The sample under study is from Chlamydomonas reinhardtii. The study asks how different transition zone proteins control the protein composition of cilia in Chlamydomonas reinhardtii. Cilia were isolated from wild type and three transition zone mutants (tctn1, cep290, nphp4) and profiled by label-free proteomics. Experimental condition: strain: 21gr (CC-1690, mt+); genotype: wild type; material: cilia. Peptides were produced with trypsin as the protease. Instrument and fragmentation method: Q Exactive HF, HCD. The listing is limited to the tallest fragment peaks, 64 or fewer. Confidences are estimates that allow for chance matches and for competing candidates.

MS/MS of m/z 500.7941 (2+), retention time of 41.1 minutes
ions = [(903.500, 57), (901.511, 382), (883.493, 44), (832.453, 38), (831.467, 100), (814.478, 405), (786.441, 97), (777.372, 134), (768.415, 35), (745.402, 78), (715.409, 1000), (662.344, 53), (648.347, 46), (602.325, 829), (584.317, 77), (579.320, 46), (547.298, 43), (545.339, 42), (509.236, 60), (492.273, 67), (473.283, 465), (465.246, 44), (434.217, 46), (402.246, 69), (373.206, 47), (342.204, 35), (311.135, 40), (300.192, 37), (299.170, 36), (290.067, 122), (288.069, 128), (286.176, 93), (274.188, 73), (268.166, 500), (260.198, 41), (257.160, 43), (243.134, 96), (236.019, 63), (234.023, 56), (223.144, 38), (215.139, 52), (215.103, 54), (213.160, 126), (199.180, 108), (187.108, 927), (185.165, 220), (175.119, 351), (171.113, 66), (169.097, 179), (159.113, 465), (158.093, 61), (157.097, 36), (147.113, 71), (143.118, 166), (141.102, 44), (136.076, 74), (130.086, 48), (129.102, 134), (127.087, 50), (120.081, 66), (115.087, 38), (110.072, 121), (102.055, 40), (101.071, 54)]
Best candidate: VSVLEAQVR
ID confidence: 99%
Elemental formula: C43H77N13O14
Bonds covered: 8 of 8
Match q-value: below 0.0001
Protein match: Kinesin motor domain-containing protein (CHLRE_12g546100v5, A0A2K3D6I6)
Position in protein: 577-585
Species: Chlamydomonas reinhardtii
Neutral mass: 999.574 Da
Matched peaks: 101.071: Imm-Q, 102.055: Imm-E, 158.093: y1-NH3+, 159.113: a2+, 169.097: b2-H2O+, 175.119: y1+, 185.165: internal-VL-CO, 187.108: b2+, 213.160: internal-VL, 215.139: internal-LE-CO, 243.134: internal-LE, 257.160: y2-NH3+, 268.166: b3-H2O+, 274.188: y2+, 286.176: b3+, 299.170: internal-AQV, 300.192: internal-SVL, 342.204: internal-VLE, 402.246: y3+, 473.283: y4+, 584.317: y5-H2O+, 602.325: y5+, 715.409: y6+, 814.478: y7+, 883.493: y8-H2O+, 901.511: y8+